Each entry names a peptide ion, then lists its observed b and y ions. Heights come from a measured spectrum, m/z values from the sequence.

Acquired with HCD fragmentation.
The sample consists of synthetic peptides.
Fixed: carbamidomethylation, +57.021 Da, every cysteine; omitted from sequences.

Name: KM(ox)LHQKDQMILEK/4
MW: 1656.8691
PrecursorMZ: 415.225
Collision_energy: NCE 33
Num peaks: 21
147.11 100 y1
195.11 10 b3^2+
251.67 3 y4^2+
263.64 6 b4^2+
276.16 60 y2
327.67 6 b5^2+
381.21 2 y6^2+
389.24 98 y3
391.72 2 b6^2+
423.89 2 y10^3+
438.73 2 y7^2+
449.23 14 b7^2+
502.32 46 y4
502.78 3 y8^2+
513.26 15 b8^2+
526.28 11 b4
578.78 20 b9^2+
633.36 8 y5
635.33 7 b10^2+
654.34 10 b5
876.45 2 y7

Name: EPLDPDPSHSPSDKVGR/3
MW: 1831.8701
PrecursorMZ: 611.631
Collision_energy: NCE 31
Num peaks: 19
175.12 3 y1
232.14 2 y2
331.21 2 y3
379.71 5 y7^2+
423.23 3 y8^2+
455.21 2 b4
459.30 8 y4
491.76 9 y9^2+
535.27 4 y10^2+
583.80 100 y11^2+
641.31 10 y12^2+
661.36 2 y6
689.84 89 y13^2+
747.35 13 y14^2+
758.42 21 y7
803.89 7 y15^2+
845.45 15 y8
982.51 4 y9
1166.59 2 y11

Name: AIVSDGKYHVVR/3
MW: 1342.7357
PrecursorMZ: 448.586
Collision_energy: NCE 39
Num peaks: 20
175.12 100 y1
185.13 35 b2
255.66 8 y4^2+
274.19 17 y2
284.20 3 b3
337.19 8 y5^2+
373.26 26 y3
401.24 6 y6^2+
429.75 41 y7^2+
486.26 2 b5
487.26 30 y8^2+
510.31 61 y4
530.78 21 y9^2+
580.31 5 y10^2+
585.32 2 b11^2+
673.38 65 y5
801.47 6 y6
858.49 16 y7
973.52 11 y8
1060.55 9 y9

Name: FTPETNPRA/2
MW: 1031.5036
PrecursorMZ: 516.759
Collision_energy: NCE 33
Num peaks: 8
249.12 12 b2
343.21 7 y3
392.70 100 y7^2+
443.22 4 y8^2+
457.25 5 y4
558.30 36 y5
687.34 22 y6
784.39 61 y7

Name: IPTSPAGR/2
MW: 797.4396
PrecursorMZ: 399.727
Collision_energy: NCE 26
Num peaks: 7
200.62 3 y4^2+
211.14 5 b2
343.19 100 y7^2+
400.23 18 y4
487.26 23 y5
588.31 35 y6
685.36 22 y7

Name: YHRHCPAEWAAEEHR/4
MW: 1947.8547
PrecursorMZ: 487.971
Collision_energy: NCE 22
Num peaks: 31
156.59 1 y2^2+
175.12 2 y1
221.11 2 y3^2+
285.64 7 y4^2+
301.13 4 b2
312.18 8 y2
321.15 20 y5^2+
356.67 6 y6^2+
377.66 14 b5^2+
399.19 5 y10^3+
413.18 5 b9^3+
436.86 4 b10^3+
441.22 15 y3
449.71 2 y7^2+
452.53 6 y11^3+
461.71 5 b7^2+
526.23 25 b8^2+
550.25 7 y13^3+
570.26 29 y4
594.29 2 b4
595.94 5 y14^3+
598.28 100 y10^2+
619.27 31 b9^2+
641.30 27 y5
654.79 61 b10^2+
678.29 5 y11^2+
690.31 25 b11^2+
712.34 6 y6
754.32 3 b5
754.83 9 b12^2+
819.35 2 b13^2+

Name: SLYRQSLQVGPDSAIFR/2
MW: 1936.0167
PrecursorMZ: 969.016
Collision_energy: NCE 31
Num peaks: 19
175.12 23 y1
201.12 3 b2
322.19 3 y2
520.29 13 b4
593.34 100 y5
648.35 2 b5
708.37 3 y6
805.42 3 y7
848.46 7 b7
862.44 23 y8
961.51 26 y9
976.52 9 b8
1075.59 14 b9
1089.57 9 y10
1132.61 3 b10
1202.65 5 y11
1289.68 9 y12
1344.69 51 b12
1417.74 7 y13

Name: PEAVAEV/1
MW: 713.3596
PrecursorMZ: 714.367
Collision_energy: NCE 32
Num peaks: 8
227.10 38 b2
247.13 2 y2
298.14 100 b3
318.17 3 y3
397.21 36 b4
417.23 1 y4
468.25 15 b5
597.29 12 b6

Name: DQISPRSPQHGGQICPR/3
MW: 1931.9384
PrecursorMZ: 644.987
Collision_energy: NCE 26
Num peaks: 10
244.09 71 b2
357.18 14 b3
462.73 29 y8^2+
573.79 29 b10^2+
602.30 14 b11^2+
745.38 57 y13^2+
787.39 57 y7
788.89 100 y14^2+
845.43 86 y15^2+
1009.51 29 b9

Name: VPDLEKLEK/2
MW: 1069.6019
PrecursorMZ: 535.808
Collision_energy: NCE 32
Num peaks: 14
147.11 5 y1
197.13 4 b2
276.16 1 y2
312.16 2 b3
389.24 2 y3
437.75 3 y7^2+
486.27 100 y8^2+
517.33 4 y4
554.28 1 b5
646.38 5 y5
759.46 12 y6
874.49 26 y7
924.50 2 b8
971.54 19 y8

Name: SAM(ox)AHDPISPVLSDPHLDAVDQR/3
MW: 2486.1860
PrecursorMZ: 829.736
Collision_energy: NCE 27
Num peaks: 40
175.12 3 y1
303.18 66 y2
306.11 3 b3
377.15 3 b4
418.20 3 y3
477.24 8 y8^2+
512.23 4 b10^2+
514.21 7 b5
517.27 3 y4
525.77 100 y9^2+
561.77 4 b11^2+
583.28 1 y10^2+
588.31 8 y5
618.31 1 b12^2+
626.80 4 y11^2+
629.23 27 b6
661.82 1 b13^2+
683.34 4 y12^2+
703.34 12 y6
781.40 10 y14^2+
816.42 17 y7
824.92 6 y15^2+
836.39 7 b16^2+
839.37 8 b8
892.94 3 b17^2+
926.40 7 b9
929.99 27 y17^2+
950.45 5 b18^2+
953.48 5 y8
987.50 10 y18^2+
1035.50 3 b20^2+
1050.53 21 y9
1056.03 5 y19^2+
1091.55 4 y20^2+
1093.02 26 b21^2+
1122.52 5 b11
1165.56 4 y10
1235.61 1 b12
1252.59 6 y11
1437.67 25 b14

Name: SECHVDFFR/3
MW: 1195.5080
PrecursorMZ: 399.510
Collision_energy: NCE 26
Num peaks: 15
175.12 15 y1
217.08 18 b2
235.13 2 y3^2+
257.59 3 b4^2+
322.19 16 y2
364.64 1 b6^2+
410.71 62 y6^2+
469.26 45 y3
490.72 100 y7^2+
514.17 6 b4
555.25 17 y8^2+
584.28 74 y4
683.35 67 y5
728.27 3 b6
820.41 14 y6

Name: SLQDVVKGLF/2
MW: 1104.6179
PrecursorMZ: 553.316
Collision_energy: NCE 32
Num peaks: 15
166.09 91 y1
201.12 71 b2
279.17 6 y2
329.18 11 b3
331.72 7 y6^2+
453.26 17 y8^2+
464.29 100 y4
543.28 13 b5
563.36 68 y5
642.35 8 b6
662.42 32 y6
777.45 75 y7
827.46 41 b8
905.51 49 y8
940.55 23 b9